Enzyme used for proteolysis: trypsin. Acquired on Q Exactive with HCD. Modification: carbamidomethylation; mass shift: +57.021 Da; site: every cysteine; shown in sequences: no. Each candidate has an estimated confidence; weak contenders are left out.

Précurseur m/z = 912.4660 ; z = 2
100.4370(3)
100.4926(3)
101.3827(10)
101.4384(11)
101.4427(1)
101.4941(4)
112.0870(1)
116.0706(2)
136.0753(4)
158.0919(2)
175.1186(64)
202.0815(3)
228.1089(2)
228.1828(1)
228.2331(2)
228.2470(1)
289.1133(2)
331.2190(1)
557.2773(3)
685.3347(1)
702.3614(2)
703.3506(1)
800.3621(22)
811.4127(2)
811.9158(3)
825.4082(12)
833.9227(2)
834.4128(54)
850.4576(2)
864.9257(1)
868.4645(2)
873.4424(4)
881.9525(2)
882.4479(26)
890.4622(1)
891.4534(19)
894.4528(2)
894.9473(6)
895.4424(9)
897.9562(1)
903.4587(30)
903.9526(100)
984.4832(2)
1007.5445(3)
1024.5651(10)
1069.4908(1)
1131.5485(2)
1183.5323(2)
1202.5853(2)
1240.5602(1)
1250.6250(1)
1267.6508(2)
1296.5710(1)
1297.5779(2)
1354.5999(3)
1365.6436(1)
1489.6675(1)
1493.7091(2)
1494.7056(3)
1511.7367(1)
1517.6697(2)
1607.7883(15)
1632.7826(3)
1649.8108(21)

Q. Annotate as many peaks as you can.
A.
  112.09 imm. R-NH3
  136.08 imm. Y
  158.09 y1-NH3
  175.12 y1
  202.08 b2
  331.22 y2
  557.28 b5
  685.33 b6
  800.36 b7
  825.41 b14++
  894.45 y7-NH3
  895.44 b8-H2O
  903.46 p-H2O++
  903.95 p-NH3++
  984.48 b9
  1007.54 y8-NH3
  1024.57 y8
  1131.55 b10
  1202.59 b11
  1250.63 y10-NH3
  1267.65 y10
  1365.64 b12
  1493.71 b13
  1494.71 b13 isotope
  1632.78 b14-NH3
  1649.81 b14

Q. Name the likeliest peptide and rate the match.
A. SNAQRQDIAFAYQRR (99%)

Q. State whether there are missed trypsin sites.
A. 2, namely after R5 and R14.

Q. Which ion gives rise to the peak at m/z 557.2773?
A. The annotation at m/z 557.2773 is b5, which stands for the first 5 residues (SNAQR), charge 1+.